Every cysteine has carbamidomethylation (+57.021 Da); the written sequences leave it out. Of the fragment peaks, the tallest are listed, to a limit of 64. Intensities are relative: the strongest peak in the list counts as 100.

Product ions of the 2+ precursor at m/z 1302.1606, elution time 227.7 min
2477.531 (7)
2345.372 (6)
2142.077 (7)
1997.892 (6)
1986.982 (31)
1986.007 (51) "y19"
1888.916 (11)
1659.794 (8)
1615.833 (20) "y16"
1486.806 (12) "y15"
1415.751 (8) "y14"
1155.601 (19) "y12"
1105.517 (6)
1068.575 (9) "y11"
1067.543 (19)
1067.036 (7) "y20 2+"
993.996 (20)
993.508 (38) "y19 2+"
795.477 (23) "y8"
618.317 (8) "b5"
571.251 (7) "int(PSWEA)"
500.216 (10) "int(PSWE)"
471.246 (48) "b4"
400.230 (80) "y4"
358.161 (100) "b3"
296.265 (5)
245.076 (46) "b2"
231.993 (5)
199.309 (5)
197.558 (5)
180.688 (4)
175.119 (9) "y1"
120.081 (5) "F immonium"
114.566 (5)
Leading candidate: DELLFPSWEALFSGSEGPLKPGAR - 99%
Mods: none | Calculated mass: 2602.3068 Da | Intensity explained: 77% | Bond coverage: 12 of 23 | Protein: Collagen alpha-1(XVIII) chain (COL18A1, P39060) | Protein positions: 1647-1670 | Measured neutral mass: 2602.307 Da

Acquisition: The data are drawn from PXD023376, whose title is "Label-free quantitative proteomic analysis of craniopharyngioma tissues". The sample was prepared from Homo sapiens. Sample details: material: tumor tissue; clinical group: adamantinomatous craniopharyngioma. The peptides come from proteins digested with trypsin. Setup: Q Exactive Plus, HCD.